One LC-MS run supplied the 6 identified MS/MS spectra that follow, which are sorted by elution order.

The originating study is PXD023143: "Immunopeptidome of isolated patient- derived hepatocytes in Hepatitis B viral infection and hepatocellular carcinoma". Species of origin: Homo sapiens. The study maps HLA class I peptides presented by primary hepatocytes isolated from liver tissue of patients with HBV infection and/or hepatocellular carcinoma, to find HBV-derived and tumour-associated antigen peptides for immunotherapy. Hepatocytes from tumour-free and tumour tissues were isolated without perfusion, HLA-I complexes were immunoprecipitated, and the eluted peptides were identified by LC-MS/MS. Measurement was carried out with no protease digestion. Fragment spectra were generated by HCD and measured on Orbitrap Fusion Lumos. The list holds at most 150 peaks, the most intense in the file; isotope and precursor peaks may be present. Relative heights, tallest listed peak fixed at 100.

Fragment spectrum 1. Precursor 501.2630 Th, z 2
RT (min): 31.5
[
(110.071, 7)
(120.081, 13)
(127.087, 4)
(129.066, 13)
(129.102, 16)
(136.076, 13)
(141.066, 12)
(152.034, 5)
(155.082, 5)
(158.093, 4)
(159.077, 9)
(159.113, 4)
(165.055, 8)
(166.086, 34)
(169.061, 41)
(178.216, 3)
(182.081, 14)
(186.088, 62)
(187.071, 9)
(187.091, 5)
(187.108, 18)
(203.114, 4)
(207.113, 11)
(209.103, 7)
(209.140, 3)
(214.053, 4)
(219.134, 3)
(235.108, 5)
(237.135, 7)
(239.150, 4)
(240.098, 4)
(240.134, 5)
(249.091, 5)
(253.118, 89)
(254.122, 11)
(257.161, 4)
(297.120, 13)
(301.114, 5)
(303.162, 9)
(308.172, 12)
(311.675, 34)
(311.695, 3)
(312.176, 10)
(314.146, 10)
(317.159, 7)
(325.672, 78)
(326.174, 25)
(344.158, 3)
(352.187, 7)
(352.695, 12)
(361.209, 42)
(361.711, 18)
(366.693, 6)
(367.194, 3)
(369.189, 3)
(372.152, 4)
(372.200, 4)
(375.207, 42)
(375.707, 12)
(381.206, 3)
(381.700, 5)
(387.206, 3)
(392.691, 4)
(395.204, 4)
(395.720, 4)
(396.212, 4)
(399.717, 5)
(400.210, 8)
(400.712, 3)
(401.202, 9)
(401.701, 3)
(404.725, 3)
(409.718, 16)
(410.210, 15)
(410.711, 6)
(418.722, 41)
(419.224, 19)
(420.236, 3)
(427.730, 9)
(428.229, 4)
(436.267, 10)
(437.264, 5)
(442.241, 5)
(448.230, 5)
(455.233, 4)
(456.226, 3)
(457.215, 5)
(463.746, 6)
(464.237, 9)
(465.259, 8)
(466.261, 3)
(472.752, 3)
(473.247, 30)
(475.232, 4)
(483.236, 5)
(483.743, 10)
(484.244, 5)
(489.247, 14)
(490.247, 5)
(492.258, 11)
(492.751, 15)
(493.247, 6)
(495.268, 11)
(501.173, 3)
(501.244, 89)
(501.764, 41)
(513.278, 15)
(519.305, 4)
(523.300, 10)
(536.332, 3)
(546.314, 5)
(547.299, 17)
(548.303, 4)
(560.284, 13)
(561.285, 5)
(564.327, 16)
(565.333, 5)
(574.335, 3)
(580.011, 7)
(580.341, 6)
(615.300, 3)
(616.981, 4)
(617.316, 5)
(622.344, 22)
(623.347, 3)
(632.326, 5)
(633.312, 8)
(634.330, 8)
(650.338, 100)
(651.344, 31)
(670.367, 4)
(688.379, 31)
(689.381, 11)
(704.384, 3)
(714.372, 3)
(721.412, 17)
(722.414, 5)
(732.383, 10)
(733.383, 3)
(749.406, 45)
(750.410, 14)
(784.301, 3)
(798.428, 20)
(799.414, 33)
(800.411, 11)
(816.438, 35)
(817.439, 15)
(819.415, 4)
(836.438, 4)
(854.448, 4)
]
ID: GQQKAHVSF
Confidence: 0.99
Molecular formula: C44H68N14O13
Cleavages seen: 8 of 8
Precursor neutral mass: 1000.511 Da
Identified fragments: 166.086 -> y1; 253.118 -> y2; 352.187 -> y3; 489.247 -> y4; 560.284 -> y5; 688.379 -> y6; 816.438 -> y7; 472.752 -> y8²⁺; 186.088 -> b2; 314.146 -> b3; 442.241 -> b4; 513.278 -> b5; 650.338 -> b6; 325.672 -> b6²⁺; 749.406 -> b7; 375.207 -> b7²⁺; 836.438 -> b8; 418.722 -> b8²⁺; 235.108 -> y2-H2O; 670.367 -> y6-H2O; 798.428 -> y7-H2O; 799.414 -> y7-NH3; 399.717 -> y7-H2O²⁺; 400.210 -> y7-NH3²⁺; 463.746 -> y8-H2O²⁺; 464.237 -> y8-NH3²⁺; 169.061 -> b2-NH3; 297.120 -> b3-NH3; 495.268 -> b5-H2O; 632.326 -> b6-H2O; 633.312 -> b6-NH3; 317.159 -> b6-NH3²⁺; 732.383 -> b7-NH3; 366.693 -> b7-NH3²⁺; 819.415 -> b8-NH3; 409.718 -> b8-H2O²⁺; 410.210 -> b8-NH3²⁺; 158.093 -> a2; 622.344 -> a6; 721.412 -> a7; 492.258 -> p-H2O²⁺; 492.751 -> p-NH3²⁺; 159.113 -> internal VS-CO; 187.108 -> internal VS; 209.103 -> internal AH; 209.140 -> internal HV-CO; 237.135 -> internal HV; 257.161 -> internal QK; 308.172 -> internal AHV; 395.204 -> internal AHVS; 436.267 -> internal KAHV; 465.259 -> internal QKAH; 110.071 -> imm. H; 120.081 -> imm. F; 187.091 -> b2 13C; 254.122 -> y2 13C; 326.174 -> b6²⁺ 13C; 367.194 -> b7-NH3²⁺ 13C; 375.707 -> b7²⁺ 13C; 400.712 -> y7-NH3²⁺ 13C; 410.711 -> b8-NH3²⁺ 13C; 419.224 -> b8²⁺ 13C; 466.261 -> internal QKAH 13C; 490.247 -> y4 13C; 493.247 -> p-NH3²⁺ 13C; 561.285 -> y5 13C; 623.347 -> a6 13C; 651.344 -> b6 13C; 689.381 -> y6 13C; 722.414 -> a7 13C; 733.383 -> b7-NH3 13C; 750.410 -> b7 13C; 800.411 -> y7-NH3 13C; 817.439 -> y7 13C

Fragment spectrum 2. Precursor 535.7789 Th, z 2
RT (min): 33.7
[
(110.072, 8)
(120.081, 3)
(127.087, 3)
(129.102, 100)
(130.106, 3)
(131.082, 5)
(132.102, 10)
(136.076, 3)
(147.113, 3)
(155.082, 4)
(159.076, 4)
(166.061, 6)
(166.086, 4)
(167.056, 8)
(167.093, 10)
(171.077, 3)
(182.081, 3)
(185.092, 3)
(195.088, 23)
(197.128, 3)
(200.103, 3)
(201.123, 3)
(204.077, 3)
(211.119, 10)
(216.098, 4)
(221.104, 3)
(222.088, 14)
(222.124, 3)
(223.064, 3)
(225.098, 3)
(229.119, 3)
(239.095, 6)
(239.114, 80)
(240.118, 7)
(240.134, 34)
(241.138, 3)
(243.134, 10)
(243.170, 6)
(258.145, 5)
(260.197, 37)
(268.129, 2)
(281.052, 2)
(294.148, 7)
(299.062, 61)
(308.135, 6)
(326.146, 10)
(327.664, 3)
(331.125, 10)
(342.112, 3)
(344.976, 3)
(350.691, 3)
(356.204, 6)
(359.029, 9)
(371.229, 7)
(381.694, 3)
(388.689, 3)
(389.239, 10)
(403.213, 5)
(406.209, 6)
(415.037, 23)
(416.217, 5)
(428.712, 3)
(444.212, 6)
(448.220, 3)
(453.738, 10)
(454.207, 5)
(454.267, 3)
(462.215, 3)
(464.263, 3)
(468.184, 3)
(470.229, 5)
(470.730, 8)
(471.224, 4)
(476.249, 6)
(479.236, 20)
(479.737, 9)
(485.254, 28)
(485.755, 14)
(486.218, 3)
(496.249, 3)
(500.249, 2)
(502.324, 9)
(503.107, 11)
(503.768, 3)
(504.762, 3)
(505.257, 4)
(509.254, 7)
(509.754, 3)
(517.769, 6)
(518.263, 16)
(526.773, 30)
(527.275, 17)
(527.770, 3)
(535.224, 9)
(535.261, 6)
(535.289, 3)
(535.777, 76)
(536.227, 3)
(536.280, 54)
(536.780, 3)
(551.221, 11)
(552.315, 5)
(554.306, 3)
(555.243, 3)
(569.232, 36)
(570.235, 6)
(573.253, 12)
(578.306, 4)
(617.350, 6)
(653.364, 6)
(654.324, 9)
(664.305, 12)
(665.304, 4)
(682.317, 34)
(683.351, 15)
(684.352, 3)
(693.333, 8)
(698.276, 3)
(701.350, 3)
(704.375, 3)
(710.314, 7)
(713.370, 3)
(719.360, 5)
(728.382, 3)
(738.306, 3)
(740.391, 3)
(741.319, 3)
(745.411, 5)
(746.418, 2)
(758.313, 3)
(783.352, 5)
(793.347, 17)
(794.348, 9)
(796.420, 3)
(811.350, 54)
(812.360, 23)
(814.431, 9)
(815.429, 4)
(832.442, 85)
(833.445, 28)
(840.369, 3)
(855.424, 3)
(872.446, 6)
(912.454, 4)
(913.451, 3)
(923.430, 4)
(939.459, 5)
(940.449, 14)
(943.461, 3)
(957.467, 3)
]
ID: THSQDIEKL
Confidence: 0.99
Molecular formula: C45H75N13O17
Cleavages seen: 8 of 8
Precursor neutral mass: 1069.543 Da
Identified fragments: 132.102 -> y1; 260.197 -> y2; 389.239 -> y3; 502.324 -> y4; 617.350 -> y5; 745.411 -> y6; 832.442 -> y7; 485.254 -> y8²⁺; 239.114 -> b2; 326.146 -> b3; 454.207 -> b4; 569.232 -> b5; 682.317 -> b6; 939.459 -> b8; 470.229 -> b8²⁺; 243.170 -> y2-NH3; 371.229 -> y3-H2O; 728.382 -> y6-NH3; 814.431 -> y7-H2O; 476.249 -> y8-H2O²⁺; 221.104 -> b2-H2O; 308.135 -> b3-H2O; 551.221 -> b5-H2O; 664.305 -> b6-H2O; 793.347 -> b7-H2O; 211.119 -> a2; 654.324 -> a6; 526.773 -> p-H2O²⁺; 535.777 -> p²⁺; 201.123 -> internal DI-CO; 216.098 -> internal SQ; 225.098 -> internal HS; 229.119 -> internal DI; 240.134 -> internal EK-H2O; 243.134 -> internal IE; 258.145 -> internal EK; 331.125 -> internal SQD; 444.212 -> internal SQDI; 468.184 -> internal HSQD; 486.218 -> internal QDIE; 110.072 -> imm. H; 240.118 -> b2 13C; 241.138 -> internal EK-H2O 13C; 485.755 -> y8²⁺ 13C; 527.275 -> p-H2O²⁺ 13C; 536.280 -> p²⁺ 13C; 536.780 -> p²⁺ 13C2; 570.235 -> b5 13C; 665.304 -> b6-H2O 13C; 746.418 -> y6 13C; 794.348 -> b7-H2O 13C; 815.429 -> y7-H2O 13C; 833.445 -> y7 13C

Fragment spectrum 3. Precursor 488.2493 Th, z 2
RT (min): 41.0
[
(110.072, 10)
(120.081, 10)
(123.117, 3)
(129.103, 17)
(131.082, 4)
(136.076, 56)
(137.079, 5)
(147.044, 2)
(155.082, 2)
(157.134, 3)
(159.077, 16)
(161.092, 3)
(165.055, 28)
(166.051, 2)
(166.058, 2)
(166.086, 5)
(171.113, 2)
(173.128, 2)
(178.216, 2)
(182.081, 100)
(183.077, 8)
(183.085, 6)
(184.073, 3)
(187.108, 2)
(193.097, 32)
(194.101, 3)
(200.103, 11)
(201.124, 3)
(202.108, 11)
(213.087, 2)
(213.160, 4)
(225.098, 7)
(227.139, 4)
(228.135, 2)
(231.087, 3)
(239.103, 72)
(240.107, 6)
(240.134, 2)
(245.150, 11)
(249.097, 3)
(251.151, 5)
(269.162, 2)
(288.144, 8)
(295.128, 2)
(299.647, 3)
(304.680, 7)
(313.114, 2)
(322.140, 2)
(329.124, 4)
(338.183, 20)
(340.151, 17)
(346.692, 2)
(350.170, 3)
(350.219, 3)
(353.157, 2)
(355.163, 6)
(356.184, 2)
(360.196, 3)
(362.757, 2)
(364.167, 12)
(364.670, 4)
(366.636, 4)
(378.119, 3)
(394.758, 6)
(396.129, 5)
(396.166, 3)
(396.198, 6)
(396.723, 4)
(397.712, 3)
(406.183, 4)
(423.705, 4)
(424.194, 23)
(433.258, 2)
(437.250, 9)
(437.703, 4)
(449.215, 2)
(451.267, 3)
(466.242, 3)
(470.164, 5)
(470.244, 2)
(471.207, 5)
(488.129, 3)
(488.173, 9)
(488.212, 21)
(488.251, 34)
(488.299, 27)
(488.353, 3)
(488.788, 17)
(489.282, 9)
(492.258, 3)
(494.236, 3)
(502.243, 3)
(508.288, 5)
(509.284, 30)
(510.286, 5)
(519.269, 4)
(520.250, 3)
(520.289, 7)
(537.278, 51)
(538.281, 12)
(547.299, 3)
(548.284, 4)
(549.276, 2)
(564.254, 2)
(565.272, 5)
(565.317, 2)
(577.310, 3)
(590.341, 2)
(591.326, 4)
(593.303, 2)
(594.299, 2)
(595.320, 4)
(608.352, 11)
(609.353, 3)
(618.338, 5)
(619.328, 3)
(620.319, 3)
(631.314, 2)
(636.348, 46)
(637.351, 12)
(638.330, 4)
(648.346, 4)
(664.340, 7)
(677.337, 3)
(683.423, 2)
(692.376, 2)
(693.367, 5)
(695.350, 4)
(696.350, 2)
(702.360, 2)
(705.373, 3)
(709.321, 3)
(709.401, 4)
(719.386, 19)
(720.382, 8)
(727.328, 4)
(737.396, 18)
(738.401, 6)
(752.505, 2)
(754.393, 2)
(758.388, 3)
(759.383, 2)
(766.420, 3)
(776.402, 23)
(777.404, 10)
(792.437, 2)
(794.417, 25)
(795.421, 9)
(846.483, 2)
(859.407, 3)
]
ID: AQSHLVTGY
Confidence: 0.99
Molecular formula: C43H66N12O14
Cleavages seen: 6 of 8
Precursor neutral mass: 974.484 Da
Identified fragments: 182.081 -> y1; 239.103 -> y2; 340.151 -> y3; 776.402 -> y7; 200.103 -> b2; 424.194 -> b4; 537.278 -> b5; 636.348 -> b6; 737.396 -> b7; 794.417 -> b8; 397.712 -> b8²⁺; 322.140 -> y3-H2O; 758.388 -> y7-H2O; 183.077 -> b2-NH3; 406.183 -> b4-H2O; 519.269 -> b5-H2O; 520.250 -> b5-NH3; 618.338 -> b6-H2O; 719.386 -> b7-H2O; 360.196 -> b7-H2O²⁺; 396.198 -> a4; 509.284 -> a5; 608.352 -> a6; 709.401 -> a7; 766.420 -> a8; 488.251 -> p²⁺; 131.082 -> internal TG-CO; 159.077 -> internal TG; 173.128 -> internal VT-CO; 201.124 -> internal VT; 213.160 -> internal LV; 225.098 -> internal SH; 251.151 -> internal HL; 338.183 -> internal SHL; 350.219 -> internal HLV; 353.157 -> internal QSH; 437.250 -> internal SHLV; 451.267 -> internal HLVT; 466.242 -> internal QSHL; 110.072 -> imm. H; 136.076 -> imm. Y; 137.079 -> imm. Y 13C; 183.085 -> y1 13C; 240.107 -> y2 13C; 510.286 -> a5 13C; 538.281 -> b5 13C; 609.353 -> a6 13C; 637.351 -> b6 13C; 738.401 -> b7 13C; 777.404 -> y7 13C; 795.421 -> b8 13C

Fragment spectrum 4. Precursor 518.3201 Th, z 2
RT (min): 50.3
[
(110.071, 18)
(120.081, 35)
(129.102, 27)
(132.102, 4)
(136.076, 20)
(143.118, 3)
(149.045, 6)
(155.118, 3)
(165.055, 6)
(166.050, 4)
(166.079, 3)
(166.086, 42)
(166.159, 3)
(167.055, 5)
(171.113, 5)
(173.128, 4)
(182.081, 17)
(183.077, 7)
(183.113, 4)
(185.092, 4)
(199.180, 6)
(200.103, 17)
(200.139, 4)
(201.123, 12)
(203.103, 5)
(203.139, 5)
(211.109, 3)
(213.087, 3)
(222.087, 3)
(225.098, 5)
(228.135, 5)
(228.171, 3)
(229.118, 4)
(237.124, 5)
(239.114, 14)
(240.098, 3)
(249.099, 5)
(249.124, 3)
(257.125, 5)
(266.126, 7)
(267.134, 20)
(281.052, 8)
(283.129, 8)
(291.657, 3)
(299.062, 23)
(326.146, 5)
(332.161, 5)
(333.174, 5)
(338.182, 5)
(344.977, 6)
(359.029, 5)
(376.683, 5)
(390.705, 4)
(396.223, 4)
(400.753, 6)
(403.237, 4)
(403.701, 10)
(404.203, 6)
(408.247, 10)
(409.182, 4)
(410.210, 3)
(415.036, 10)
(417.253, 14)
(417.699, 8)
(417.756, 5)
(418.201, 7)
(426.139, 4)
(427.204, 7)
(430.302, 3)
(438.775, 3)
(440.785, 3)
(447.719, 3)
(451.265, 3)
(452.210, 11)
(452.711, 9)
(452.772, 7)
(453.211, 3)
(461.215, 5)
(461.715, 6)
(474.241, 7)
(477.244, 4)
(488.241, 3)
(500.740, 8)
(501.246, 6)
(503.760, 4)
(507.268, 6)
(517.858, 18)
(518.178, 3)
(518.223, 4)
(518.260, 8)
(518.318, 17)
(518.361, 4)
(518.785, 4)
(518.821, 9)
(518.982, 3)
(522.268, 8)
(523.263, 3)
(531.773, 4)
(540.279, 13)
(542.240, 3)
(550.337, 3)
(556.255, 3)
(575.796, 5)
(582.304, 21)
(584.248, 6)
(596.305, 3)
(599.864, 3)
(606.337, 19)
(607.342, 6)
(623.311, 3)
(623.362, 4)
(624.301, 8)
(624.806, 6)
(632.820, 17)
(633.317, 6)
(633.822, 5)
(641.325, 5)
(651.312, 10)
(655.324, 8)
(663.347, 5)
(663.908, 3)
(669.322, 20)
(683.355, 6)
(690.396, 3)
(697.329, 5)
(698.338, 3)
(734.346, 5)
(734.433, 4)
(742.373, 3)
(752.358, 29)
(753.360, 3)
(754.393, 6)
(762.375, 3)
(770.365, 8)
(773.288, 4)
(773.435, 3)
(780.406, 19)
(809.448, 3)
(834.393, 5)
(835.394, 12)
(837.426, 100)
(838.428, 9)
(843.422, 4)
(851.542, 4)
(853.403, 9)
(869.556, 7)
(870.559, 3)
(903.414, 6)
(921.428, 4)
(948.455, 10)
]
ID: HQQLVKVAL
Confidence: 0.90
Molecular formula: C47H82N14O12
Cleavages seen: 6 of 8
Precursor neutral mass: 1034.626 Da
Identified fragments: 132.102 -> y1; 203.139 -> y2; 430.302 -> y4; 266.126 -> b2; 507.268 -> b4; 606.337 -> b5; 734.433 -> b6; 417.253 -> b7²⁺; 452.772 -> b8²⁺; 249.099 -> b2-NH3; 408.247 -> b7-H2O²⁺; 518.318 -> p²⁺; 110.071 -> imm. H; 417.756 -> b7²⁺ 13C; 518.821 -> p²⁺ 13C; 607.342 -> b5 13C
Looks chimeric with: AQGPTPRYF/2 at m/z 518.76, with 166.086 -> y1; 200.103 -> b2; 257.125 -> b3; 582.304 -> y4; 683.355 -> y5; 780.406 -> y6; 837.426 -> y7

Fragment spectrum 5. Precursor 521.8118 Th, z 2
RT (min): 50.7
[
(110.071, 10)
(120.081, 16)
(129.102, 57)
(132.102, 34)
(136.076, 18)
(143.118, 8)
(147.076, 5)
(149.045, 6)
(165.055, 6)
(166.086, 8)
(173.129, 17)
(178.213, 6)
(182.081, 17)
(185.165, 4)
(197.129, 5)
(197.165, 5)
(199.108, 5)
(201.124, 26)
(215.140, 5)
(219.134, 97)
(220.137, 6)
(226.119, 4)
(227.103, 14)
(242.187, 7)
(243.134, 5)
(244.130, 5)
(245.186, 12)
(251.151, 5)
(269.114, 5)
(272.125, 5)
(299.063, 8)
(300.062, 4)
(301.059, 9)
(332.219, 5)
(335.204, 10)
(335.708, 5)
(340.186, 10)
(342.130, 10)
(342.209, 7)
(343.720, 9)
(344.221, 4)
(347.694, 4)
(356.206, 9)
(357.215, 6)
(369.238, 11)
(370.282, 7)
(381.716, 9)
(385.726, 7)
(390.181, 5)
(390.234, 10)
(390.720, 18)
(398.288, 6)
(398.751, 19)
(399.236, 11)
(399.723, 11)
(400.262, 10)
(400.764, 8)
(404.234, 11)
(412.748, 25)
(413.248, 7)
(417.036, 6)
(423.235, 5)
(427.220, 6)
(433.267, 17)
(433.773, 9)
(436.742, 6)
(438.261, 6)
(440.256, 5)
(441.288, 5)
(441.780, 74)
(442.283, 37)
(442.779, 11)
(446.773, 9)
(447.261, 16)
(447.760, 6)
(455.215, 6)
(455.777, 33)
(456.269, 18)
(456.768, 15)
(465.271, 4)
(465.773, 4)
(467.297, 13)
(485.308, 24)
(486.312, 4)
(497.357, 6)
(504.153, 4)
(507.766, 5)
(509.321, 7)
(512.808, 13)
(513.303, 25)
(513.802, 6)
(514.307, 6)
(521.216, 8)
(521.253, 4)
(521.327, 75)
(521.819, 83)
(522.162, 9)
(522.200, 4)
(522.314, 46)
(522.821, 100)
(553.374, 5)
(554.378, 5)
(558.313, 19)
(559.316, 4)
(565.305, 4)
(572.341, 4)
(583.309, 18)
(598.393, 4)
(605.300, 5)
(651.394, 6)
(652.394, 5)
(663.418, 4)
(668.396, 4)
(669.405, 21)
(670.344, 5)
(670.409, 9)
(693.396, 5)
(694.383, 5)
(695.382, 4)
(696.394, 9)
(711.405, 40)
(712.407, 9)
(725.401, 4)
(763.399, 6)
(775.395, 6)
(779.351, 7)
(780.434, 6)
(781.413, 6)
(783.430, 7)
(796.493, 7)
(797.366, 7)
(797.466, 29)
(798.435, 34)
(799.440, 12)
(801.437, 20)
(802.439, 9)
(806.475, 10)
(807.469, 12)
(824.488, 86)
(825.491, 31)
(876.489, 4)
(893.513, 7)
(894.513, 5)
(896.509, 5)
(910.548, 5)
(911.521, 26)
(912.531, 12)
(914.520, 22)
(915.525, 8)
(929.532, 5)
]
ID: KLKDPELSL
Confidence: 0.99
Molecular formula: C47H83N11O15
Cleavages seen: 7 of 8
Precursor neutral mass: 1041.609 Da
Identified fragments: 132.102 -> y1; 219.134 -> y2; 332.219 -> y3; 558.313 -> y5; 801.437 -> y7; 914.520 -> y8; 242.187 -> b2; 370.282 -> b3; 485.308 -> b4; 711.405 -> b6; 356.206 -> b6²⁺; 824.488 -> b7; 412.748 -> b7²⁺; 911.521 -> b8; 201.124 -> y2-H2O; 783.430 -> y7-H2O; 896.509 -> y8-H2O; 467.297 -> b4-H2O; 693.396 -> b6-H2O; 694.383 -> b6-NH3; 347.694 -> b6-NH3²⁺; 806.475 -> b7-H2O; 807.469 -> b7-NH3; 404.234 -> b7-NH3²⁺; 893.513 -> b8-H2O; 447.261 -> b8-H2O²⁺; 796.493 -> a7; 512.808 -> p-H2O²⁺; 513.303 -> p-NH3²⁺; 199.108 -> internal PE-CO; 215.140 -> internal EL-CO; 227.103 -> internal PE; 243.134 -> internal EL; 244.130 -> internal KD; 340.186 -> internal PEL; 342.130 -> internal DPE; 357.215 -> internal LKD; 427.220 -> internal PELS; 455.215 -> internal DPEL; 220.137 -> y2 13C; 413.248 -> b7²⁺ 13C; 447.760 -> b8-H2O²⁺ 13C; 486.312 -> b4 13C; 513.802 -> p-NH3²⁺ 13C; 514.307 -> p-NH3²⁺ 13C2; 559.316 -> y5 13C; 695.382 -> b6-NH3 13C; 712.407 -> b6 13C; 802.439 -> y7 13C; 825.491 -> b7 13C; 894.513 -> b8-H2O 13C; 912.531 -> b8 13C; 915.525 -> y8 13C

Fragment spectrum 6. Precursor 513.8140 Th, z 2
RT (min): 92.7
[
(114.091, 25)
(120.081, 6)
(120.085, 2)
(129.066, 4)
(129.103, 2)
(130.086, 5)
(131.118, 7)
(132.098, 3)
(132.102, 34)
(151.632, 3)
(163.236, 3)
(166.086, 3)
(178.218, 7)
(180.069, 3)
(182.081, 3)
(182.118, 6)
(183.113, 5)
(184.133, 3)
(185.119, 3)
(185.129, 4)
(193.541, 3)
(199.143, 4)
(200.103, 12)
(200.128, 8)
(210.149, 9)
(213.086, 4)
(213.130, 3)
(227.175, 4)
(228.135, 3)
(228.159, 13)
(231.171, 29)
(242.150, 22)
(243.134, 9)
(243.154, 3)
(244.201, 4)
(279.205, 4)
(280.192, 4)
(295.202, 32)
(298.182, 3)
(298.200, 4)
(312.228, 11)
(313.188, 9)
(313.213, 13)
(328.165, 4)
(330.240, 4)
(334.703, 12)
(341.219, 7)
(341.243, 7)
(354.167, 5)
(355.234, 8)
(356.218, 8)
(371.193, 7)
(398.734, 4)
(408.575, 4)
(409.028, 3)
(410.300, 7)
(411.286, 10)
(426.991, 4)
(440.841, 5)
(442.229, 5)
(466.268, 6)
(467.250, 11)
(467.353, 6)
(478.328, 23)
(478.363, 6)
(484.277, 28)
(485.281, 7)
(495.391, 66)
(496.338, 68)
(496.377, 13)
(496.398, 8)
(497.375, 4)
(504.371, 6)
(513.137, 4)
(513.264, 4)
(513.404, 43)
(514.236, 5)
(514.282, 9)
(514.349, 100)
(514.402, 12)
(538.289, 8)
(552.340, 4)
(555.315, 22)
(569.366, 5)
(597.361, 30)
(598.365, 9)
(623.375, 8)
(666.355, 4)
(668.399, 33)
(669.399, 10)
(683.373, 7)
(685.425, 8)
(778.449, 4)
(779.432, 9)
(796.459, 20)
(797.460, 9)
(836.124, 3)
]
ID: LQLELAQVL
Confidence: 0.99
Molecular formula: C47H83N11O14
Cleavages seen: 7 of 8
Precursor neutral mass: 1025.613 Da
Identified fragments: 132.102 -> y1; 231.171 -> y2; 242.150 -> b2; 355.234 -> b3; 484.277 -> b4; 597.361 -> b5; 668.399 -> b6; 796.459 -> b7; 114.091 -> y1-H2O; 341.219 -> y3-H2O; 466.268 -> b4-H2O; 467.250 -> b4-NH3; 778.449 -> b7-H2O; 779.432 -> b7-NH3; 569.366 -> a5; 313.188 -> internal LAQ; 356.218 -> internal LEL; 371.193 -> internal QLE; 442.229 -> internal ELAQ; 243.154 -> b2 13C; 485.281 -> b4 13C; 598.365 -> b5 13C; 669.399 -> b6 13C; 797.460 -> b7 13C